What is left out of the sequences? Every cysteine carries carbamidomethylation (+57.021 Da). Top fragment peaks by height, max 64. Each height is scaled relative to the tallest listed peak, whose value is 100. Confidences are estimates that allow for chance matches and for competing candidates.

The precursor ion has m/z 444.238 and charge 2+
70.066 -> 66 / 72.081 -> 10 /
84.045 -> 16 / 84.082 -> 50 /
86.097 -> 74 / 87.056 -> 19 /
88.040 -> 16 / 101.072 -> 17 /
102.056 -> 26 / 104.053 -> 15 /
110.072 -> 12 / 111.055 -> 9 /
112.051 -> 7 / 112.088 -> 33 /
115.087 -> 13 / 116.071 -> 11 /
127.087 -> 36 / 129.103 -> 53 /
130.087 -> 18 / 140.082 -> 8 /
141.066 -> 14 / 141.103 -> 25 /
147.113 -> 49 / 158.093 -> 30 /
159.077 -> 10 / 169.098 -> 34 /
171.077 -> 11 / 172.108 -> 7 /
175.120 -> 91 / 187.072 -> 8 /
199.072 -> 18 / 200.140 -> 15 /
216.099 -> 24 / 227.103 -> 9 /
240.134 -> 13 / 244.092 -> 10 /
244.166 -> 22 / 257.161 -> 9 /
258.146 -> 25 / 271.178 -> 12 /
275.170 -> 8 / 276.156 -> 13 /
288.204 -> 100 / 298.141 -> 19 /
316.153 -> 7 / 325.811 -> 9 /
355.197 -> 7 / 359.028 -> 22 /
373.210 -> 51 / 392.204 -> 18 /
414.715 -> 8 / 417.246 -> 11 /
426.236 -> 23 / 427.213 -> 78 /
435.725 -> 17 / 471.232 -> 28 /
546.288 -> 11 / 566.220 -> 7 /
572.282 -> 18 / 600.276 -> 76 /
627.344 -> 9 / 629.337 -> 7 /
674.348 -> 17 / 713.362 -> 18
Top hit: RGEEQIR, medium or RGEQEIR, very low
The peaks leave doubt about the order of one residue pair.
Fragment assignments for the leading candidate:
m/z 288.204: y2
m/z 175.120: y1
m/z 600.276: b5
m/z 86.097: imm(L/I)
m/z 112.088: imm(R-NH3)
m/z 158.093: y1-NH3
m/z 102.056: imm(E)
m/z 713.362: b6
m/z 572.282: a5
m/z 435.725: p-NH3^2+
m/z 674.348: y5
m/z 101.072: imm(Q)
m/z 84.045: imm(E-H2O)
m/z 271.178: y2-NH3

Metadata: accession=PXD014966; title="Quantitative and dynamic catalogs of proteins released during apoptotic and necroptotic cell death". Species sampled: Homo sapiens. Experimental condition: time: 7 h; method: label-free. The protein sample was treated with trypsin for digestion. These are HCD spectra.